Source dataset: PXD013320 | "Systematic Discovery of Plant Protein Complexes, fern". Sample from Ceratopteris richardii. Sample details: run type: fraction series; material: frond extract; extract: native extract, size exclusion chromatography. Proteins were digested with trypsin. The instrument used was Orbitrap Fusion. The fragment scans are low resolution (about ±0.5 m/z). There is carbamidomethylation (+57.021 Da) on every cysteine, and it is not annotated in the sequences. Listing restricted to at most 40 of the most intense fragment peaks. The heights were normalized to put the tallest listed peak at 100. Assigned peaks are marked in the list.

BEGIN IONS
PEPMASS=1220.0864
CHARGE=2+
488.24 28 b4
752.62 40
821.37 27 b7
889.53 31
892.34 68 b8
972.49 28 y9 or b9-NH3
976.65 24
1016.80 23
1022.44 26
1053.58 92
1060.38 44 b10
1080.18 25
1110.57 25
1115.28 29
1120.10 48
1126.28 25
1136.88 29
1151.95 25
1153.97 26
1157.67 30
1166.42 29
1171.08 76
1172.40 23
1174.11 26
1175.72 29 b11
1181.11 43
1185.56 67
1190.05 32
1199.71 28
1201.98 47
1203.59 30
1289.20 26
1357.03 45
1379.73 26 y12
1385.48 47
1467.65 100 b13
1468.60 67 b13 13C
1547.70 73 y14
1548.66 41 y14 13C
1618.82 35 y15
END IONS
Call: M[+15.9949]NLLGFEAPADYEPSLIEVVES (0.90)
Modified residues: oxidation on M1 | Elemental formula: C109H167N23O38S | Calculated monoisotopic mass: 2438.1563 Da | Matched intensity: 36% | Taxon: Ceratopteris richardii | Neutral mass: 2438.158 Da | Specificity: one end was not made by the enzyme